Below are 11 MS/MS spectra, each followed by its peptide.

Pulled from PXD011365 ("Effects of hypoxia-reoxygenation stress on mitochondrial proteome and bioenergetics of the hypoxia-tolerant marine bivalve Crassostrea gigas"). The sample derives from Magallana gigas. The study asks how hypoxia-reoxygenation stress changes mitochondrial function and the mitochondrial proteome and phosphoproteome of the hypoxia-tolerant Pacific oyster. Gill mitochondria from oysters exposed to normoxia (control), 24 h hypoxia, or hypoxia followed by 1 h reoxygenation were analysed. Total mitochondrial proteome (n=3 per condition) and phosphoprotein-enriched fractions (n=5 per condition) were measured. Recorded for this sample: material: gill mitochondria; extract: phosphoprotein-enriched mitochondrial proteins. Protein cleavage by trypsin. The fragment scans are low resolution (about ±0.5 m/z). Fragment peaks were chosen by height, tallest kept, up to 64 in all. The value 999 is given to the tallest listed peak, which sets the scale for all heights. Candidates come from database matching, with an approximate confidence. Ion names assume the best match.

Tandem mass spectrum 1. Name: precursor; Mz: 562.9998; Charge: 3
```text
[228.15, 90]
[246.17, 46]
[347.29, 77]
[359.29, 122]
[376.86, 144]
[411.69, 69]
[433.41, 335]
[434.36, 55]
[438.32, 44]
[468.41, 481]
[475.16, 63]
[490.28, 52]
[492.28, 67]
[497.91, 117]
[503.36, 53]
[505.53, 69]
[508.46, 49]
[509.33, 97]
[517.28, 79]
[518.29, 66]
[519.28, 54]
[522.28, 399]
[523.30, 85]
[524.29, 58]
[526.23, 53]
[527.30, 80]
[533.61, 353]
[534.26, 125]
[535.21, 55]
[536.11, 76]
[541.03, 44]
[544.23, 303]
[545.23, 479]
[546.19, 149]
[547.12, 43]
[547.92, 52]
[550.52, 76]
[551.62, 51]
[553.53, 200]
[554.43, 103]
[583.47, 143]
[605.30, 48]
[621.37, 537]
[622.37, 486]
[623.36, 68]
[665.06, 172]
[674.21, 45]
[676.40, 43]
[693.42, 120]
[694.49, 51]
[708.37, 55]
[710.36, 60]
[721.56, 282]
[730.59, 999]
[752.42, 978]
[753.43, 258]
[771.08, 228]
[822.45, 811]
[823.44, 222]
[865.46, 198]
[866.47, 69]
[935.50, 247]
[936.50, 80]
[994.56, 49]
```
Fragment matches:
246.17 y2 +VK
359.29 y3 +I
522.28 y4 +Y
621.37 y5 +V
752.42 y6 +M
376.86 y6 2+
865.46 y7 +I
433.41 y7 2+
994.56 y8 +E
497.91 y8 2+
730.59 y13 2+
228.15 b2 +IN
438.32 b4 +PL
509.33 b5 +A
693.42 b7 +LA
347.29 b7 2+
822.45 b8 +E
411.69 b8 2+
935.50 b9 +I
468.41 b9 2+
534.26 b10 2+ +M
583.47 b11 2+ +V
665.06 b12 2+ +Y
771.08 b14 2+ +IV
492.28 b5-NH3
605.30 b6-NH3
676.40 b7-NH3
721.56 b13 2+ or y13-H2O 2+
523.30 y4 13C
694.49 b7 13C
753.43 y6 13C
823.44 b8 13C
866.47 y7 13C
936.50 b9 13C
Call: INPLALAEIMVYIVK (99%)

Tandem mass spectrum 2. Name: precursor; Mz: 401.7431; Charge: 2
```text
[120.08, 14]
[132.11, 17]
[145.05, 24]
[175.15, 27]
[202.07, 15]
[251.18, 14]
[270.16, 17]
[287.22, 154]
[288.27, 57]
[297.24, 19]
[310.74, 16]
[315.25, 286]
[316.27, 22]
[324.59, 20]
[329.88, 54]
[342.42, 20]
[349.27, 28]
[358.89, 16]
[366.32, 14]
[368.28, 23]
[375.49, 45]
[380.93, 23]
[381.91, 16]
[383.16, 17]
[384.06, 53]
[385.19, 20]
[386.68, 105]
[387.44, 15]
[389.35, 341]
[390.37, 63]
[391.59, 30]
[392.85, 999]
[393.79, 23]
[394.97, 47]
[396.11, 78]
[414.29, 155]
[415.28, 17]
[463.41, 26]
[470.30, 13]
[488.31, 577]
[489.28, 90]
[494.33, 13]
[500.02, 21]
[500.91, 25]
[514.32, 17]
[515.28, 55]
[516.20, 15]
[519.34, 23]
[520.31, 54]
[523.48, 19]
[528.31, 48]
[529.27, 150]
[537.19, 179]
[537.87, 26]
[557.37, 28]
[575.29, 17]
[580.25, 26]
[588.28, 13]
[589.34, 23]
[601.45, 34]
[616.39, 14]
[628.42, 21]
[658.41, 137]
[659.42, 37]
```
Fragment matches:
175.15 y1 +R
288.27 y2 +L
389.35 y3 +T
488.31 y4 +V
601.45 y5 +L
658.41 y6 +G
145.05 b2 +GS
315.25 b4 +GL
414.29 b5 +V
515.28 b6 +T
628.42 b7 +L
287.22 a4
392.85 parent-H2O 2+
390.37 y3 13C
415.28 b5 13C
489.28 y4 13C
516.20 b6 13C
659.42 y6 13C
Call: GSGLVTLR (99%)

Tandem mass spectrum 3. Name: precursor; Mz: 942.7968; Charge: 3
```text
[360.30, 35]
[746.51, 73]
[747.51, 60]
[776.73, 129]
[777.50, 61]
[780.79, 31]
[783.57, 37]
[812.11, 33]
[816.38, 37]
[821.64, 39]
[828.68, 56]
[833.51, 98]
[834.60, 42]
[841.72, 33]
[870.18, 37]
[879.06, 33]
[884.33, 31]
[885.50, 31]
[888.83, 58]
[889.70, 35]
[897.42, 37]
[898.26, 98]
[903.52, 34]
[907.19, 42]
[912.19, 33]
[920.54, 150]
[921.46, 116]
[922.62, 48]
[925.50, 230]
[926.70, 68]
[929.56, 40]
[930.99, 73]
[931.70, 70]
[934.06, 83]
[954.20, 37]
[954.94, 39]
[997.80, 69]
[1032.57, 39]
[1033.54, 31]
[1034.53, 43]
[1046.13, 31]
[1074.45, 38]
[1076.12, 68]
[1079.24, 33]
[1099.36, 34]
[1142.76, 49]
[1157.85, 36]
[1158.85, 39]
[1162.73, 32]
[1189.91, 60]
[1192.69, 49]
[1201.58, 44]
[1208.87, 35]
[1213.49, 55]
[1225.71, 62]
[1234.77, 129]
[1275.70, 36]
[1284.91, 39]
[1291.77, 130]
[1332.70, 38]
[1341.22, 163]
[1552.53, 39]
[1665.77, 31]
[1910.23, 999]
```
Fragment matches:
360.30 y3 +NVK
746.51 y7
833.51 y8 +S
1162.73 y11 +ELS
1275.70 y12 +I
1034.53 b10
776.73 b15 2+
997.80 b19 2+
1074.45 b11-NH3
920.54 y9 or b9
834.60 y8 13C
Call: IVDVSYGGENGFNQAIELSSDSLANVK (90%)

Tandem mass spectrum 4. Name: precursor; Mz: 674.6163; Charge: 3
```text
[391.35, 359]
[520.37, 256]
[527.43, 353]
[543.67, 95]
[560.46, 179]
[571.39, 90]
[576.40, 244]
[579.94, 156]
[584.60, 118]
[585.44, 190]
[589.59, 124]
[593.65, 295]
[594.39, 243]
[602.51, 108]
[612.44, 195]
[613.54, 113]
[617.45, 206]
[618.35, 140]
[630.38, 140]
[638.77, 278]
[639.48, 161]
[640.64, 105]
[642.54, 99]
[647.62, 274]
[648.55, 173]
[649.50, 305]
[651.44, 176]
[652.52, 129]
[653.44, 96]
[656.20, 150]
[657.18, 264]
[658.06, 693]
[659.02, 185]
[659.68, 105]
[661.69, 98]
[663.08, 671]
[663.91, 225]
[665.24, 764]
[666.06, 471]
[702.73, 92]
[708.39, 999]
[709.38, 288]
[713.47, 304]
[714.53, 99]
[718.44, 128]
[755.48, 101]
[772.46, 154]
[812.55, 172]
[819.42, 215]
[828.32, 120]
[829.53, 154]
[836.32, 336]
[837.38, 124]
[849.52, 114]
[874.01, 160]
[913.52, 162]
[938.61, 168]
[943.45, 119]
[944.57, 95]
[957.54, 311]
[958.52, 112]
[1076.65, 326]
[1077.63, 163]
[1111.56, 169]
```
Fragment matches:
520.37 y4
651.44 y5 +M
708.39 y6 +G
836.32 y7 +Q
828.32 b6
943.45 b7 +D
658.06 b10 2+ +NEQ
874.01 b14 2+
938.61 b15 2+ +E
819.42 y7-NH3
709.38 y6 13C
837.38 y7 13C
Call: MWHYPIDNEQGMDEEK (99%)

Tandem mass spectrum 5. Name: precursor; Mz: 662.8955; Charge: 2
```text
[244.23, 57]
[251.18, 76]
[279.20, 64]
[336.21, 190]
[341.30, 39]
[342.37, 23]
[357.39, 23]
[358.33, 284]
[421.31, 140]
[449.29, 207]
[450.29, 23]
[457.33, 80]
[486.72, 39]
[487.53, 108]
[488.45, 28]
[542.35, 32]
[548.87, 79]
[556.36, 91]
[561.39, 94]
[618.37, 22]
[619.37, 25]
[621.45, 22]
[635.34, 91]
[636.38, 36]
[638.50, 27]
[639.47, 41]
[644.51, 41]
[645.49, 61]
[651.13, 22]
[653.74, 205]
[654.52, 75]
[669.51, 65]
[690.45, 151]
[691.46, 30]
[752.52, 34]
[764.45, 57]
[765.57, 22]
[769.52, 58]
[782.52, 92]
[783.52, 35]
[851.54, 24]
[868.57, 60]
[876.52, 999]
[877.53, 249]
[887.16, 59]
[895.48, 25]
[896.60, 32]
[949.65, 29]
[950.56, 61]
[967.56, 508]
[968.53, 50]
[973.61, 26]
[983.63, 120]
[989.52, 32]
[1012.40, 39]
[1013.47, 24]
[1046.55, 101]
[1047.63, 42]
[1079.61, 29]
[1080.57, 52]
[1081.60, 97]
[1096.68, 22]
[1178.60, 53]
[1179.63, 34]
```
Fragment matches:
244.23 y2 +PK
358.33 y3 +N
457.33 y4 +V
556.36 y5 +V
669.51 y6 +L
782.52 y7 +L
896.60 y8 +N
983.63 y9 +S
1096.68 y10 +I
548.87 y10 2+
769.52 b7
868.57 b8 +V
967.56 b9 +V
1081.60 b10 +N
1178.60 b11 +P
341.30 y3-NH3
1079.61 y10-NH3
752.52 b7-NH3
851.54 b8-NH3
949.65 b9-H2O
950.56 b9-NH3
653.74 parent-H2O 2+
783.52 y7 13C
968.53 b9 13C
1179.63 b11 13C
Call: DLISNLLVVNPK (99%)

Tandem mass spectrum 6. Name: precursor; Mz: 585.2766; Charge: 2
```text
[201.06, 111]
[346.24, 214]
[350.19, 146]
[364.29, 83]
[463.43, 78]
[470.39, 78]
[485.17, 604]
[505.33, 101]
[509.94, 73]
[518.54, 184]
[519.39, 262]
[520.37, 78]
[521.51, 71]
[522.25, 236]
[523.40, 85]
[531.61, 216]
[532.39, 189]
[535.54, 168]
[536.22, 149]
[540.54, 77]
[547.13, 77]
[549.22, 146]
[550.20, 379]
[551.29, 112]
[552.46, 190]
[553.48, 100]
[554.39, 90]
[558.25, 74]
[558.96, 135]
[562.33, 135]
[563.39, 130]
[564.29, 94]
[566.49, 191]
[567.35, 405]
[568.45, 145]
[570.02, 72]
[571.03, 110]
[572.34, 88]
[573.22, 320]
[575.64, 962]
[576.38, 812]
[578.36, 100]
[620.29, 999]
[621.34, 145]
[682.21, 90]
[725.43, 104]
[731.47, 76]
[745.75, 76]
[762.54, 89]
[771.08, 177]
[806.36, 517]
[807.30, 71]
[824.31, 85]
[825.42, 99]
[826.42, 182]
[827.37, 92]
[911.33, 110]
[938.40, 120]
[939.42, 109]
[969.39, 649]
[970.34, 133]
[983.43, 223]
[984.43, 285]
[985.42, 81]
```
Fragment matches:
620.29 y6
806.36 y7 +W
969.39 y8 +Y
485.17 y8 2+
201.06 b2 +VT
364.29 b3 +Y
550.20 b4 +W
346.24 b3-H2O
522.25 a4
576.38 parent-H2O 2+
551.29 b4 13C
621.34 y6 13C
807.30 y7 13C
970.34 y8 13C
Call: VTYWPDSSSK (99%)

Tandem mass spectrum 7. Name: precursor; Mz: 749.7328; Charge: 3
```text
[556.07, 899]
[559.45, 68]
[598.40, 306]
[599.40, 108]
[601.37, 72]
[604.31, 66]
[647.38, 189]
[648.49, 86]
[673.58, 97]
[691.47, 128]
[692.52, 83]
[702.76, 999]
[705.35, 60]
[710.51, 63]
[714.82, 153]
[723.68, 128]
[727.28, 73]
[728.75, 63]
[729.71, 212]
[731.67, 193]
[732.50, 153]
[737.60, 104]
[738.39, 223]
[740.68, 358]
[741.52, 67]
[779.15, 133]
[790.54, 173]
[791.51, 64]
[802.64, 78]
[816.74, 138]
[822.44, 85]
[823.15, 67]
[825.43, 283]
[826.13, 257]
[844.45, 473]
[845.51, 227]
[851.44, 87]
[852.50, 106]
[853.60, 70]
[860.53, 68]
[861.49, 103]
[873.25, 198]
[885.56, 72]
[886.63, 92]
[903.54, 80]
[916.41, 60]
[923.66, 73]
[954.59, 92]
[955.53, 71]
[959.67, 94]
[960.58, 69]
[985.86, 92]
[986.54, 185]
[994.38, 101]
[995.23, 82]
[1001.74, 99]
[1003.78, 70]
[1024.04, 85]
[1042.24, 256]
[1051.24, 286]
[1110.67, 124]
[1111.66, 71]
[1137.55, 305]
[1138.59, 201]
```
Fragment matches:
885.56 y8
1110.67 y10 +PQ
556.07 y10 2+
702.76 y13 2+ +PPV
873.25 y16 2+ +PDE
844.45 b7
1137.55 b10 +PPV
802.64 b14 2+
923.66 b16 2+ +LE
1001.74 b18 2+ +GV
1051.24 b19 2+ +V
845.51 b7 13C
1111.66 y10 13C
1138.59 b10 13C
Call: YIPEPDEPPVPQQLLEGVVK (90%)

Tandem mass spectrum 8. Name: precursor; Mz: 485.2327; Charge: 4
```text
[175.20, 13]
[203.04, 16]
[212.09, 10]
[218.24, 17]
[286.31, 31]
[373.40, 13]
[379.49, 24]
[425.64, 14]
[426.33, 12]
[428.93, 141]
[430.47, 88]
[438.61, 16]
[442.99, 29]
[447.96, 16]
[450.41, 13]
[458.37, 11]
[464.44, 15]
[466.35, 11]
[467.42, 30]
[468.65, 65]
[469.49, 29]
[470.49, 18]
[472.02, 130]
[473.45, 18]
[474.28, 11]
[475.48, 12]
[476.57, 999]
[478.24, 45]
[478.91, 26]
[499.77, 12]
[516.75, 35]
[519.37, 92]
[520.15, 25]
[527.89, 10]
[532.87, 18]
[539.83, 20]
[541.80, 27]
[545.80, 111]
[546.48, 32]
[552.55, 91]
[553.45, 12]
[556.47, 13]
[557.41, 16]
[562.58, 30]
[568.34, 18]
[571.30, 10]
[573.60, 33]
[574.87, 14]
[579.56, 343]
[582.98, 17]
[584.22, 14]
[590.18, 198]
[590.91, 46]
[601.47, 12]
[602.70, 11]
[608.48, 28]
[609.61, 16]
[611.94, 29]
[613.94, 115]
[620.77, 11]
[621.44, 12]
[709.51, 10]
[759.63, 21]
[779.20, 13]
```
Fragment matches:
428.93 y8 2+
516.75 y14 3+
545.80 y15 3+ +S
579.56 y16 3+ +T
608.48 y17 3+ +S
541.80 b10 2+
Call: DSTSSDKDFVVSVTHDAK (99%)

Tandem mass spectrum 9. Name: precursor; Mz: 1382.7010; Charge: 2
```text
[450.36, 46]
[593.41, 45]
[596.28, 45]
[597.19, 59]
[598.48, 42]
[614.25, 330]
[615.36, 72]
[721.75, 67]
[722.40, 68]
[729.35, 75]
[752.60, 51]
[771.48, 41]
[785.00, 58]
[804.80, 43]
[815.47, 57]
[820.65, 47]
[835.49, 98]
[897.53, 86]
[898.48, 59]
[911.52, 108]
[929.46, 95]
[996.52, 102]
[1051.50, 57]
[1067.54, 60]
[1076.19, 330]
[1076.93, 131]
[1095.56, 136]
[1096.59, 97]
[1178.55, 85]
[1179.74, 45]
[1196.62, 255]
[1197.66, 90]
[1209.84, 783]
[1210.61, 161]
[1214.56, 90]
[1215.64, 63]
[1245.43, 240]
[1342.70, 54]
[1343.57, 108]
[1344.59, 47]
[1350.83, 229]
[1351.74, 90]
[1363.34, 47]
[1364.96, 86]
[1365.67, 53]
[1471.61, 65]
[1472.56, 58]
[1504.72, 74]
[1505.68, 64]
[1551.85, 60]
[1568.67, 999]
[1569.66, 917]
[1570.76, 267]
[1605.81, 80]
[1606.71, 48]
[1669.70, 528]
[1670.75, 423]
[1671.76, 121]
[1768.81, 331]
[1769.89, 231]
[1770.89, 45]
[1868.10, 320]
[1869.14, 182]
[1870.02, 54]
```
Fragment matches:
593.41 y5
722.40 y6 +E
1051.50 y9 +TDI
1214.56 y10 +Y
1343.57 y11 +E
1471.61 y13 +GA
1568.67 y14 +P
785.00 y14 2+
1669.70 y15 +T
1768.81 y16 +V
1868.10 y17 +V
1076.19 y20 2+ +PSV
1209.84 y23 2+ +PAV
1245.43 y24 2+ +A
614.25 b6
897.53 b9 +PSV
996.52 b10 +V
1095.56 b11 +V
1196.62 b12 +T
1350.83 b14 +PG
596.28 b6-H2O
597.19 b6-NH3
1178.55 b12-H2O
1067.54 a11
835.49 y7 or y15 2+
615.36 b6 13C
898.48 b9 13C
1096.59 b11 13C
1197.66 b12 13C
1215.64 y10 13C
1344.59 y11 13C
1351.74 b14 13C
1472.56 y13 13C
1569.66 y14 13C
1670.75 y15 13C
1769.89 y16 13C
1869.14 y17 13C
Call: FQAPAVPSVVVTPGAEYTDIELTGM[Oxidation]R (99%)

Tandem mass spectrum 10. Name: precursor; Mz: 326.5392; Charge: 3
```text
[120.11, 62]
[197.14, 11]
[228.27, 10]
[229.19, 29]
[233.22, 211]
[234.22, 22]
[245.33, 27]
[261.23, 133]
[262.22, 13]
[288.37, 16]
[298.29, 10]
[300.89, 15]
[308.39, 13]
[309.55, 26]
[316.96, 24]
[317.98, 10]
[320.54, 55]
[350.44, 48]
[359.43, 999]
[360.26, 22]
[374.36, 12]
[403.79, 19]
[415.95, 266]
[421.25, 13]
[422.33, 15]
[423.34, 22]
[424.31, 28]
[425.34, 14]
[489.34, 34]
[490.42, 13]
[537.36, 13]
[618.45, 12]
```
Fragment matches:
359.43 y6 2+
415.95 y7 2+ +L
261.23 b2 +FL
350.44 y6-H2O 2+
233.22 a2
Call: FLVETIKK (99%)

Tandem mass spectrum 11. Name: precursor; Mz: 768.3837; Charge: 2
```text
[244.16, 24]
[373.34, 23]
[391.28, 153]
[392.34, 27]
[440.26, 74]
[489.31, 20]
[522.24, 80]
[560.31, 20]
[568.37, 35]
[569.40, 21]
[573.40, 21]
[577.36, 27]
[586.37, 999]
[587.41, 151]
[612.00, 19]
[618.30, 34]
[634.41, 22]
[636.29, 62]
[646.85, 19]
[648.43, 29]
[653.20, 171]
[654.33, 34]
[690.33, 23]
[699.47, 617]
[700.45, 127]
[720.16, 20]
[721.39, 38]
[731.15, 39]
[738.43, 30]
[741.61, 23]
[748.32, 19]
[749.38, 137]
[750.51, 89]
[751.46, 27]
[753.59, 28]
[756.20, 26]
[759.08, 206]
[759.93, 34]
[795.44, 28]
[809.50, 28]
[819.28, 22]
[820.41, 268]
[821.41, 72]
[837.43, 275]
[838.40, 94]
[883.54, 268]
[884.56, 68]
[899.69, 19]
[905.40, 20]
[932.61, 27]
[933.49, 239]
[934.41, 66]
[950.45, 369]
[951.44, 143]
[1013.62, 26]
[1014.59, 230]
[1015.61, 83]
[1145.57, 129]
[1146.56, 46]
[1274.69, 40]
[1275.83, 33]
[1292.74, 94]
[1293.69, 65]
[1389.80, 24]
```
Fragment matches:
489.31 y4
586.37 y5 +P
699.47 y6 +L
883.54 y8 +IA
1014.59 y9 +M
1145.57 y10 +M
573.40 y10 2+
1292.74 y11 +F
391.28 b3 +NEF
522.24 b4 +M
653.20 b5 +M
837.43 b7 +IA
950.45 b8 +L
1389.80 b12
568.37 y5-H2O
373.34 b3-H2O
636.29 b5-NH3
748.32 b6-H2O
749.38 b6-NH3
820.41 b7-NH3
932.61 b8-H2O
933.49 b8-NH3
738.43 a6
809.50 a7
392.34 b3 13C
587.41 y5 13C
654.33 b5 13C
700.45 y6 13C
821.41 b7-NH3 13C
838.40 b7 13C
884.56 y8 13C
934.41 b8-NH3 13C
951.44 b8 13C
1015.61 y9 13C
1146.56 y10 13C
1293.69 y11 13C
Call: NEFMMIALPNLDK (99%)